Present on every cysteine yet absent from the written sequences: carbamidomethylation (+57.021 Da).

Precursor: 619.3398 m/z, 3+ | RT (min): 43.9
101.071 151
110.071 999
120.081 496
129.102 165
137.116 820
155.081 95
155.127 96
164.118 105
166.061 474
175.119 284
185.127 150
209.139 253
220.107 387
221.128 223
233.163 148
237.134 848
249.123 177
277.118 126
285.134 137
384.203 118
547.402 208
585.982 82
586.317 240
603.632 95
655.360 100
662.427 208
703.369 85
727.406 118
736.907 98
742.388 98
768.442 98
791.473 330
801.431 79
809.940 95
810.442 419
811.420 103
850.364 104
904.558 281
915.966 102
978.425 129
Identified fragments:
y1	155.127
y4	547.402
y5	662.427
y6	791.473
y7	904.558
y12^2+	736.907
y13^2+	810.442
y14^3+	586.317
b2	237.134
b3	384.203
y1-H2O	137.116
y13-H2O^2+	801.431
a2	209.139
internal FE-CO	249.123
internal FE	277.118
internal HF	285.134
imm(H)	110.071
imm(F)	120.081
Interpretation: VHFEESSK[Label:13C(6)15N(2)]LEDLLR[Label:13C(6)15N(4)]K[Label:13C(6)15N(2)] - 99%
Modifications: a heavy SILAC label on K8, a heavy SILAC label on R14 and a heavy SILAC label on K15
Molecular formula: C63[13C]18H132N14[15N]8O26
Calculated mass: 1855.0050 Da
Precursor error: -4.0 ppm
From protein: X-ray repair cross-complementing protein 6 (XRCC6, P12956)
Protein positions: 231-245
Order taken from the database: E4-K8, L12-R14

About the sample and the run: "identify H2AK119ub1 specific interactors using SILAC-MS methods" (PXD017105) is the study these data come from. Derived from Homo sapiens. Experimental condition: strain: HEK293T; material: nuclear extract pull-down; extract: mononucleosome pull-down, in-gel digest; bait: H2AK119ub1 mononucleosome and unmodified H2A mononucleosome mixed. Peptides were produced with trypsin as the protease. Which instrument and fragmentation? Q Exactive and HCD.